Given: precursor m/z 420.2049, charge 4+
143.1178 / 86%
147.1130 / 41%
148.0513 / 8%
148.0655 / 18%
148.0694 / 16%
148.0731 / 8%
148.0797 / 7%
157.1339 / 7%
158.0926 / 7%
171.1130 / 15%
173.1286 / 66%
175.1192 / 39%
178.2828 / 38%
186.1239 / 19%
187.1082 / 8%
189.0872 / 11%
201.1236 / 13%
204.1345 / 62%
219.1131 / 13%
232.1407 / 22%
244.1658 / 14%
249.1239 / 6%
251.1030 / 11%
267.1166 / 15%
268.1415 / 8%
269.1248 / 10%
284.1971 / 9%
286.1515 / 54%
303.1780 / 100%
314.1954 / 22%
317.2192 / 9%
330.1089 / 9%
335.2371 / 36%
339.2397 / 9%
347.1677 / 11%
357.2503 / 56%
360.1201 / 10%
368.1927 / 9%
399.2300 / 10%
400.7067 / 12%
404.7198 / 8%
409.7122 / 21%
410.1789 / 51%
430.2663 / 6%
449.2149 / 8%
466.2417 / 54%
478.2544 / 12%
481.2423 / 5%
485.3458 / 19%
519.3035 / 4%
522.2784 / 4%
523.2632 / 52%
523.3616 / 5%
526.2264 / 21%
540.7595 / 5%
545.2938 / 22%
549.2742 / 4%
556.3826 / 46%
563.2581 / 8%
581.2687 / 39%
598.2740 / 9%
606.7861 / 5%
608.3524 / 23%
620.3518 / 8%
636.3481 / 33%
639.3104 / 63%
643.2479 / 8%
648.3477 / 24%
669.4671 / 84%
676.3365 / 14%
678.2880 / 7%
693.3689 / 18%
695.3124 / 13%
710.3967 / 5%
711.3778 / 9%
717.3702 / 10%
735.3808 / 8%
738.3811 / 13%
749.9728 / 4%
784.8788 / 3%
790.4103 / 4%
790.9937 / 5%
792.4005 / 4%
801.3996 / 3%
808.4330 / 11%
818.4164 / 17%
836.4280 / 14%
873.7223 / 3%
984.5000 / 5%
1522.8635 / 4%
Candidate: KRFSESTFNDYQR [0.99]
Modified residues: none; Elemental formula: C73H108N22O24; Calculated mass: 1676.7907 Da; Explained intensity: 27%; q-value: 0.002; Measured neutral mass: 1676.790 Da; Order taken from the database: K1-S4
Fragment annotation: 158.0926 = y1-NH3 | 175.1192 = y1 | 286.1515 = y2-NH3 | 303.1780 = y2 | 368.1927 = b6++ | 409.7122 = b7-H2O++ | 449.2149 = y3-NH3 | 466.2417 = y3 | 519.3035 = b4 | 540.7595 = b9-NH3++ | 549.2742 = b9++ | 563.2581 = y4-H2O | 581.2687 = y4 | 598.2740 = b10-NH3++ | 606.7861 = b10++ | 620.3518 = a5 | 648.3477 = b5 | 678.2880 = y5-NH3 | 695.3124 = y5 | 717.3702 = b6-H2O | 735.3808 = b6 | 808.4330 = a7 | 818.4164 = b7-H2O | 836.4280 = b7

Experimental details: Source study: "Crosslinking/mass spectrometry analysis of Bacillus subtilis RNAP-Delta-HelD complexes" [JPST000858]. Peptides were generated by digestion with trypsin. Recorded on Orbitrap Fusion Lumos.